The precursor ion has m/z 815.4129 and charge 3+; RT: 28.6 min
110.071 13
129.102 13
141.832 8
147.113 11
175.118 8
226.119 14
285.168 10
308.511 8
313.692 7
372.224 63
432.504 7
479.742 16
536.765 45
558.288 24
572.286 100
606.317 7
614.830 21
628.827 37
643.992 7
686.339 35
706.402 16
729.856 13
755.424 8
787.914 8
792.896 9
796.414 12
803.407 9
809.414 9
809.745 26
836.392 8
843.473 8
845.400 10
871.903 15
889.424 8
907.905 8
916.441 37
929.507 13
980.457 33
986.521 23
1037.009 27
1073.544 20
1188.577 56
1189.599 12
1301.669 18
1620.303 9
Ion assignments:
mz,ion
147.11,y1
372.22,y3
929.51,y9
986.52,y10
1073.54,y11
1188.58,y12
1301.67,y13
285.17,b3
706.40,b8
843.47,b9
479.74,b10^2
536.77,b11^2
572.29,b12^2
628.83,b13^2
686.34,b14^2
729.86,b15^2
845.40,b18^2
916.44,b20^2
980.46,b21^2
1037.01,b22^2
129.10,y1-H2O
836.39,b18-H2O^2
871.90,b19-H2O^2
809.41,parent-H2O^3
809.75,parent-NH3^3
226.12,internal-PQ
110.07,imm(H)
Interpretation: GARPGPGLHDNAIDSGSSAAQLPQK
Assignment confidence: very strong
Modified residues: none
Error: -1.4 ppm
Share of listed intensity explained: 79%
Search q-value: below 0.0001
Protein: Syndecan-3 (Sdc3, Q64519)
Residues: 353-377
Protein's organism: Mus musculus
Neutral mass: 2443.217 Da
Residues whose order the peaks leave open: G1-R3, P4-L8, P23-Q24

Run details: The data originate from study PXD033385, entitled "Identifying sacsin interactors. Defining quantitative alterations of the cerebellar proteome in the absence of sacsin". Species in the dataset: Homo sapiens and Mus musculus. Sample details: strain: C57BL/6; material: cerebellum; genotype: Sacs knockout; extract: whole tissue lysate (8 M urea); method: Orbitrap Exploris 480. The proteins underwent trypsin digestion. The method of fragmentation was HCD.